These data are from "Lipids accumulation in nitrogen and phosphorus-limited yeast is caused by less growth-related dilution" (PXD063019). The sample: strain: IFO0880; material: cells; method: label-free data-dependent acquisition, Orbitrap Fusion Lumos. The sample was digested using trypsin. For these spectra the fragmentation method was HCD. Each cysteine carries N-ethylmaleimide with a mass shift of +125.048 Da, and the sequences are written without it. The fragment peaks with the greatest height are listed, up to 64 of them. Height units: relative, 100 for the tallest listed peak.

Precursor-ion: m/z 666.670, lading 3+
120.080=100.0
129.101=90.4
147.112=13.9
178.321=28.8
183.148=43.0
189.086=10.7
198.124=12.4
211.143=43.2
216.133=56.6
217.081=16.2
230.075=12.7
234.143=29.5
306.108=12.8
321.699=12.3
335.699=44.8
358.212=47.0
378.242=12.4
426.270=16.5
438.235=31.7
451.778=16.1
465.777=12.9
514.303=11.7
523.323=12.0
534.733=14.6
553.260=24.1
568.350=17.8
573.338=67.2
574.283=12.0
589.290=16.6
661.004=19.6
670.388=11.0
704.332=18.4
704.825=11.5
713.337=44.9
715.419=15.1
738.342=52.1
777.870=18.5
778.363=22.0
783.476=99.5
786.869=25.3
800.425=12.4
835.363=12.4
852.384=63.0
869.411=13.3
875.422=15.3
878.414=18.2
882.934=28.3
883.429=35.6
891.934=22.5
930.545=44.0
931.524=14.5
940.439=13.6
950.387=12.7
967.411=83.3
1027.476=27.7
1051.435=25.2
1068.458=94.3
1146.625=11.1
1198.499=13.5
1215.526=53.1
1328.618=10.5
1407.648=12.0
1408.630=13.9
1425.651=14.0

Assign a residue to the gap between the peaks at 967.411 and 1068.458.
Subtraction gives 101.047, which matches the residue mass of threonine (T) (101.048).

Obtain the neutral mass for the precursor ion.
Take the m/z, subtract 1.00728, multiply what remains by 3, and you get 1996.988 Da.

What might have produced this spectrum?
SKPIFPLFTDNANDGFSK (secure)

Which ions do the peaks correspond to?
120.080: immonium F, 783.476: b7, 1068.458: y10, 129.101: y1-18, 967.411: y9, 573.338: b5, 852.384: y8, 216.133: b2, 1215.526: y11, 738.342: y7, 358.212: internal PIF, 713.337: y13^2, 335.699: b6^2, 930.545: b8, 211.143: internal PI, 183.148: internal PI-28, 883.429: y16-17^2, 438.235: y4, 234.143: y2, 882.934: b16^2, 786.869: y14^2, 1051.435: y10-17, 553.260: y5, 891.934: y16^2, 778.363: y14-17^2, 777.870: y14-18^2, 704.332: y13-18^2, 568.350: internal PIFPL, 426.270: b4, 217.081: internal TD, 715.419: internal PIFPLF, 534.733: y10^2, 1425.651: y13, 1408.630: y13-17, 147.112: y1, 1198.499: y11-17, 465.777: b8^2, 950.387: y9-17, 230.075: internal DN, 835.363: y8-17, 198.124: b2-18, 574.283: internal PLFTD, 1407.648: y13-18, 704.825: y13-17^2, 1146.625: b10, 670.388: b6, 189.086: internal TD-28, 1328.618: y12

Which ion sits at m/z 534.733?
The peak at m/z 534.733 belongs to y10^2, i.e. the last 10 residues (TDNANDGFSK), charge 2+.

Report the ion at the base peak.
The peak at m/z 120.080 is assigned to immonium F, which represents the immonium ion of phenylalanine.

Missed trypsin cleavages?
Missed sites: 0.

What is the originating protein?
BY PROTMAP: gi|472586514|gb|EMS24033.1| protein of GFA famliy [Rhodosporidium toruloides NP11] gi|647397917|emb|CDR41341.1| RHTO0S06e00914g1_1 [Rhodosporidium toruloides] (FGENESH: predicted gene_2.37, A0A0K3C8Q2, Rhodotorula toruloides), residues 19 to 36.